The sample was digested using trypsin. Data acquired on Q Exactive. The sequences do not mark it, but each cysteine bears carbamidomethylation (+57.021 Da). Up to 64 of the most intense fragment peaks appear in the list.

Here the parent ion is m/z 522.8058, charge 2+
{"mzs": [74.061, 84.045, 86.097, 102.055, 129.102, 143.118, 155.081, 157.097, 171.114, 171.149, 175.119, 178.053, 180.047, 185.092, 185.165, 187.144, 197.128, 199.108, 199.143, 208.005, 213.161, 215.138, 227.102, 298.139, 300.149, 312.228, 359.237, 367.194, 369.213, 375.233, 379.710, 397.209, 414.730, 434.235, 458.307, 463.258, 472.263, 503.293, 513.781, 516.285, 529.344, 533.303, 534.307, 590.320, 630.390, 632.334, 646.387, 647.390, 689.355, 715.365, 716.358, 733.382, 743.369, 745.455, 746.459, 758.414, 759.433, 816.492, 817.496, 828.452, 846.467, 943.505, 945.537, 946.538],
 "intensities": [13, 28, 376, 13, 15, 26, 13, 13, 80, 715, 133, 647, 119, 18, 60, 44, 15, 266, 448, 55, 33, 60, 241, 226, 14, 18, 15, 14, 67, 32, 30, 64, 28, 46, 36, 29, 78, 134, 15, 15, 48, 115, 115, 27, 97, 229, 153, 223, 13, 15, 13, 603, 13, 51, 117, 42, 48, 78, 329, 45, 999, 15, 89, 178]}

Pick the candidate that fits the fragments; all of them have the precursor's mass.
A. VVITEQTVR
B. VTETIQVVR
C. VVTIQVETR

The peptide is VVITEQTVR (A). Matched ions (b and y): 10 for A, 2 for B and 5 for C.

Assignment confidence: very high
Fragment annotation:
- y1, 175.119
- y3, 375.233
- y4, 503.293
- y5, 632.334
- y6, 733.382
- y6++, 367.194
- y7, 846.467
- y8, 945.537
- b2, 199.143
- b3, 312.228
- y6-H2O, 715.365
- y6-NH3, 716.358
- y7-H2O, 828.452
- y7-H2O++, 414.730
- a2, 171.149
- internal-VI-CO, 185.165
- internal-IT-CO, 187.144
- internal-IT-H2O, 197.128
- internal-VI, 213.161
- internal-IT, 215.138
- immonium T, 74.061
- immonium E-H2O, 84.045
- immonium L/I, 86.097
- immonium E, 102.055
Probably mixed in: PEAVIVSTAR [z=2] - b2 227.102, b3 298.139, b4 397.209, y4 434.235, y5 533.303, y6 646.387, y7 745.455, y8 816.492